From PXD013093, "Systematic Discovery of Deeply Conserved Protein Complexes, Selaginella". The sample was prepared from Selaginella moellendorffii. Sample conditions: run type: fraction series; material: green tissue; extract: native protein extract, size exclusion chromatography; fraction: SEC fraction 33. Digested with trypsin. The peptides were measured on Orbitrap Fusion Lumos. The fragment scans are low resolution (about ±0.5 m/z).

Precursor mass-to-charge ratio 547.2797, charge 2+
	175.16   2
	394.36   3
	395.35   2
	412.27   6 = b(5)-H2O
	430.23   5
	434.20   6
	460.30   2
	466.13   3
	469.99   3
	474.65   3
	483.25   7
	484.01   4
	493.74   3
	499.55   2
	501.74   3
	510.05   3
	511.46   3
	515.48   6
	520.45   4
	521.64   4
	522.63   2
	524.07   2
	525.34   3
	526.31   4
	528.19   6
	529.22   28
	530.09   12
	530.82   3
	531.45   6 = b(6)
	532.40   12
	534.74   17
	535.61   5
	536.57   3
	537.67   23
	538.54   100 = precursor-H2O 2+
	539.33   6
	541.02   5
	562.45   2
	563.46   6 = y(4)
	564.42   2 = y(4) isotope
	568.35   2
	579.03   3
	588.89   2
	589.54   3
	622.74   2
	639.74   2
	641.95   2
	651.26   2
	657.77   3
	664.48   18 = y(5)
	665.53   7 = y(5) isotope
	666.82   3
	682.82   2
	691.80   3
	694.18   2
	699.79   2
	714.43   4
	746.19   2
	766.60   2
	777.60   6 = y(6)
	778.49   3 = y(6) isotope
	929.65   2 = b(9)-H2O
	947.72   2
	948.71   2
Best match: GATSITEWTK (0.99)
Modifications: none | Molecular formula: C48H76N12O17 | Calculated monoisotopic mass: 1092.5451 Da | Error: -0.3 ppm | Intensity explained: 38% | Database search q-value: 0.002 | Species: Selaginella moellendorffii | Stretches of unproven order: G1-S4, E7-K10